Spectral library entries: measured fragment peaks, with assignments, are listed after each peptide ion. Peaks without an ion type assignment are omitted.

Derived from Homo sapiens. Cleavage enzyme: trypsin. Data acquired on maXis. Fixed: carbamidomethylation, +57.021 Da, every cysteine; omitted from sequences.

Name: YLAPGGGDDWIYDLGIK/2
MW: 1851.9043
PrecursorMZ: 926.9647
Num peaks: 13
277.16 7 b2
348.19 4 b3
384.16 3 internal PGGGD
499.18 4 internal PGGGDD
545.34 5 y5
821.48 3 y7
1237.63 3 y10
1294.63 3 y11
1351.68 4 y12
1408.68 5 y13
1487.71 3 y14-H2O
1505.74 100 y14
1576.75 20 y15
Confidence: confident, 99%